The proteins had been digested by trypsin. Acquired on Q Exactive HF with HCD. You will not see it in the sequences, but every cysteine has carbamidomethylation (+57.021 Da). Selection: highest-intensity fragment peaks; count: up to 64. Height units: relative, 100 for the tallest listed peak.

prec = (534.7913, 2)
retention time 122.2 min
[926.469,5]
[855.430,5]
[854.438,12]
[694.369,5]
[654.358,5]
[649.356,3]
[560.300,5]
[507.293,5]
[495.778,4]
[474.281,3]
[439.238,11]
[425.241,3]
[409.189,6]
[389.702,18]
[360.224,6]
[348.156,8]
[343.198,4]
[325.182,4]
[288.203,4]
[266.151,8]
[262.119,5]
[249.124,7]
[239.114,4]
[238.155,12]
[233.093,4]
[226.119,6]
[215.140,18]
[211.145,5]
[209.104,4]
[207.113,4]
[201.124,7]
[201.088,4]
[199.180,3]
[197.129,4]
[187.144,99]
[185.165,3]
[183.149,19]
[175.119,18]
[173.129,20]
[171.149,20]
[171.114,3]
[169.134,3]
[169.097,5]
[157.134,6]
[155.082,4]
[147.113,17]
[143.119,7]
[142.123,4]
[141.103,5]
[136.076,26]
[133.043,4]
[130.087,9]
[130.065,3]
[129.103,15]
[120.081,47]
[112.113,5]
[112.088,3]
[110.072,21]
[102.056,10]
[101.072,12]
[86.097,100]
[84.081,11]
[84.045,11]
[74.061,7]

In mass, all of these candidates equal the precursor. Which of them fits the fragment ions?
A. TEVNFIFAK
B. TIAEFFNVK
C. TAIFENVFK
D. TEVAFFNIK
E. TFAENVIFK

B.

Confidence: 0.99
Peak annotations:
m/z 147.113: y1
m/z 360.224: y3
m/z 507.293: y4
m/z 654.358: y5
m/z 854.438: y7
m/z 215.140: b2
m/z 129.103: y1-H2O
m/z 130.087: y1-NH3
m/z 343.198: y3-NH3
m/z 197.129: b2-H2O
m/z 74.061: a1
m/z 187.144: a2
m/z 201.088: int(AE)
m/z 262.119: int(FN)
m/z 348.156: int(AEF)
m/z 409.189: int(FFN)
m/z 84.045: immonium E-H2O
m/z 84.081: immonium K-NH3
m/z 86.097: immonium L/I
m/z 102.056: immonium E
m/z 120.081: immonium F